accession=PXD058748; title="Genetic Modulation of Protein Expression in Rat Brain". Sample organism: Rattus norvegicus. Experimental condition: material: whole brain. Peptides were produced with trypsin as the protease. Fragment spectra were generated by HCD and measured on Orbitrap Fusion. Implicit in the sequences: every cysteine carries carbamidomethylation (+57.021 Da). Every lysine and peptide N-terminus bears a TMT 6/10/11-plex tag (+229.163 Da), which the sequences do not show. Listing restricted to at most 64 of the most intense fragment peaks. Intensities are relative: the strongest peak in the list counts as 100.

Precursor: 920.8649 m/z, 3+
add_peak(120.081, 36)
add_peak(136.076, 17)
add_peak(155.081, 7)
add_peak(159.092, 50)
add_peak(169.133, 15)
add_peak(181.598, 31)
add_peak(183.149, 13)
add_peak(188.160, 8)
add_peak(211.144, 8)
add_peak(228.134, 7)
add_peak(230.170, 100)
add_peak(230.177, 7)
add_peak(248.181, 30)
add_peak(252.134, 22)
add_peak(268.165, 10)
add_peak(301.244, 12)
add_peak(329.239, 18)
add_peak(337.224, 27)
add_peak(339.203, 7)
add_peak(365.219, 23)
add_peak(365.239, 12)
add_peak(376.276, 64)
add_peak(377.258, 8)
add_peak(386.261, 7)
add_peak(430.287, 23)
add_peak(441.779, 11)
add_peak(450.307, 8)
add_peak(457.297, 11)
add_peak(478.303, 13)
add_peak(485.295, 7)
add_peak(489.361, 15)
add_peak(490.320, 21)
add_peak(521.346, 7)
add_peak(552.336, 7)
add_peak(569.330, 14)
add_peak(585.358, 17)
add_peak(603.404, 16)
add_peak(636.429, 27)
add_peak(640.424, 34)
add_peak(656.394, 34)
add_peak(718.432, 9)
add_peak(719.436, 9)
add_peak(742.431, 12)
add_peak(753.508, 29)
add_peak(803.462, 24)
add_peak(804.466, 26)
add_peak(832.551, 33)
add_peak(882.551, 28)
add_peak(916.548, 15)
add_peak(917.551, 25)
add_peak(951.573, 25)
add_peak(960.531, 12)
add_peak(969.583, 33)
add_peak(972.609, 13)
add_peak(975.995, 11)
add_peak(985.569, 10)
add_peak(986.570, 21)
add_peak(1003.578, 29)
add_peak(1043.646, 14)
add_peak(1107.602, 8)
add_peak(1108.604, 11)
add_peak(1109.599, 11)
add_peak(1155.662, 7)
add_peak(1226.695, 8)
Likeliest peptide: VTPLLESWALSQVAGM(ox)PVFLK
ID confidence: confident
Mods: oxidation on M16; Error: +1.0 ppm; Explained intensity: 49%; Cleavages seen: 12 of 20; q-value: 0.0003; From protein: Serine dehydratase-like (Sdsl, A0A6N3IN21); Taxon: Rattus norvegicus; Measured neutral mass: 2759.573 Da
Fragment annotation: 376.276 [y1] | 489.361 [y2] | 636.429 [y3] | 832.551 [y5] | 803.462 [y13^2+] | 329.239 [b1] | 430.287 [b2] | 640.424 [b4] | 753.508 [b5] | 882.551 [b6] | 969.583 [b7] | 1155.662 [b8] | 1226.695 [b9] | 972.609 [y7-CH4SO] | 1043.646 [y8-CH4SO] | 951.573 [b7-H2O] | 301.244 [a1] | 228.134 [int VAG] | 120.081 [imm F] | 159.092 [imm W] | 230.170 [intact tag]